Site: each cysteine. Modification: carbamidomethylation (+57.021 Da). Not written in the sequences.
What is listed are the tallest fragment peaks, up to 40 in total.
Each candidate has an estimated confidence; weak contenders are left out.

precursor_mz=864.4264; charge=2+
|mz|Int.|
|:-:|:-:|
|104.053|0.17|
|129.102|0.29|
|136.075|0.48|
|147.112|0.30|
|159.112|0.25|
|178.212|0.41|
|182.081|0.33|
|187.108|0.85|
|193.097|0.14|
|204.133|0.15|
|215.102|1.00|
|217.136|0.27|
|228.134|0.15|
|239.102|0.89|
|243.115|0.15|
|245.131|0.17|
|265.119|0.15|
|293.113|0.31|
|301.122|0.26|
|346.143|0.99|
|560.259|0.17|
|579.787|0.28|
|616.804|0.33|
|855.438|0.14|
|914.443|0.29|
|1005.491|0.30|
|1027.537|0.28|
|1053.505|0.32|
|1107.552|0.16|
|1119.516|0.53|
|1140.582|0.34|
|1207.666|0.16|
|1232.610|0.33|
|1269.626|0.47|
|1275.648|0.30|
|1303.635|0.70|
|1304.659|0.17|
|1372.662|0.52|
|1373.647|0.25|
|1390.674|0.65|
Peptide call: DVMLENFRNLASVGY, near certain
Chemical formula: C76H118N20O24S; Calculated mass: 1726.8349 Da; Intensity explained: 72%; Backbone bonds with an ion: 11 of 14; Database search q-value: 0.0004; Peptide ends: one end was not made by the enzyme; Stretches of unproven order: D1-V2, N6-R8
Marked peaks: {"Imm-M": 104.05, "Imm-Y": 136.08, "y1+": 182.08, "a2+": 187.11, "b2+": 215.10, "internal ML-CO": 217.14, "internal NL": 228.13, "y2+": 239.10, "internal ML": 245.13, "b3+": 346.14, "b9++": 560.26, "b10++": 616.80, "b8+": 1005.49, "b9+": 1119.52, "y10+": 1140.58, "b10+": 1232.61, "y11+": 1269.63, "a11+": 1275.65, "b11+": 1303.64, "b11+ M+1": 1304.66, "b12-H2O+": 1372.66, "b12-NH3+": 1373.65, "b12+": 1390.67}

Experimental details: Sample conditions: run type: standard; material: synthetic tryptic peptide pool. MS instrument: Orbitrap Fusion ETD | fragmentation: HCD. Sample: chemically synthesised peptides.